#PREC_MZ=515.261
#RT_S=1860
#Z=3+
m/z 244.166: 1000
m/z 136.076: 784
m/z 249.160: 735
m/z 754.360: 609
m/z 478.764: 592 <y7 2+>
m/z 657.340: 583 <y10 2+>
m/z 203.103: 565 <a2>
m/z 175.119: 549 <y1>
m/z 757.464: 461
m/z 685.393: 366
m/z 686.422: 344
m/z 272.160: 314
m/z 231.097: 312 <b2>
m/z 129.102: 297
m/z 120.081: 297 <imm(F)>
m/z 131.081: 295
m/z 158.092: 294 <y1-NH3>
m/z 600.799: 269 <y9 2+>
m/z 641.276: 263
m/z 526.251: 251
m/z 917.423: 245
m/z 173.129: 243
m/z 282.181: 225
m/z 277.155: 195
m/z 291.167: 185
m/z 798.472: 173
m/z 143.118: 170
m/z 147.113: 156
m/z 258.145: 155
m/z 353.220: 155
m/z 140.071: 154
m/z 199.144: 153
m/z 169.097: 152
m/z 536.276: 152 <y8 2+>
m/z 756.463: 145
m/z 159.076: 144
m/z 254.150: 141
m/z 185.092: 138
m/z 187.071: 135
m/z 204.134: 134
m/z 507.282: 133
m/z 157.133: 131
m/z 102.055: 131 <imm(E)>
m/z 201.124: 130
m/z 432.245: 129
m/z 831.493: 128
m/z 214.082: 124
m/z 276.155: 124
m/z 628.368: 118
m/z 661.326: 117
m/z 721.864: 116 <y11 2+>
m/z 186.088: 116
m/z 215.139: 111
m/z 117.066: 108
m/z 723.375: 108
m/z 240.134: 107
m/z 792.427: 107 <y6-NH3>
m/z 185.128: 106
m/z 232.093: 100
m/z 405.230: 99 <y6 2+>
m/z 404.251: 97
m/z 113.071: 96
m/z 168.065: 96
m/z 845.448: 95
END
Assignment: TEIEDFPRFPHR (confident, 99%)
PTMs: none
Monoisotopic mass: 1542.7579 Da
Explained intensity: 27%
Backbone bonds with an ion: 7 of 11
Protein: Beta-hexosaminidase (HEXA, A0A5F5PPC4)
Organism: Equus caballus
Neutral mass: 1542.761 Da

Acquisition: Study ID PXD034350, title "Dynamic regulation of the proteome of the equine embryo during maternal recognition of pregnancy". The biological source of the sample is Equus caballus. The study examines how the proteome and transcriptome of the equine embryo change during maternal recognition of pregnancy. Embryos were collected by uterine flushing from mares on days 10 to 13 after ovulation, and proteins were compared mainly between small (≤5 mm) and large (≥7 mm) embryos. Conditions of this sample: material: embryo (conceptus). Proteins were digested with trypsin. Tandem mass spectra were obtained on Q Exactive HF by means of HCD fragmentation.